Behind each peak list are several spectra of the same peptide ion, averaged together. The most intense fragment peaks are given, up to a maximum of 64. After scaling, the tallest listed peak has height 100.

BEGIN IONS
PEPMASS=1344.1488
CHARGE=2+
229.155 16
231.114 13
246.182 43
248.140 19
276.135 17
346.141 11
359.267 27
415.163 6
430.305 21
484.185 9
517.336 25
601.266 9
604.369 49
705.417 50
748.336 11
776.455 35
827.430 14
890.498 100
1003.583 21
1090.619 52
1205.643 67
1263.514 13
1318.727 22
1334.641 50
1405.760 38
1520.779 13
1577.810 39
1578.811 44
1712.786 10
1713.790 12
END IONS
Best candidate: QFSSCVLIECGDSLDSINATSSAIVK - near certain
Modifications: none | Calculated mass: 2686.2830 Da | Explained intensity: 84% | Cleavages seen: 16 of 25 | From protein: Ribonucleoside-diphosphate reductase 1 subunit alpha (nrdA, P00452) | Residues the ladder does not order: Q1-F2, S3-C10, V25-K26
Peak identities:
| m/z | ion |
|---|---|
| 229.155 | y2-NH3 |
| 246.182 | y2 |
| 248.140 | a2 |
| 276.135 | b2 |
| 346.141 | b3-NH3 |
| 359.267 | y3 |
| 430.305 | y4 |
| 517.336 | y5 |
| 604.369 | y6 |
| 705.417 | y7 |
| 748.336 | b7-NH3 |
| 776.455 | y8 |
| 890.498 | y9 |
| 1003.583 | y10 |
| 1090.619 | y11 |
| 1205.643 | y12 |
| 1318.727 | y13 |
| 1405.760 | y14 |
| 1520.779 | y15 |
| 1577.810 | y16 |
| 1578.811 | y16 iso1 |

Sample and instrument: Sample species: Escherichia coli. Method used for fragmentation: HCD.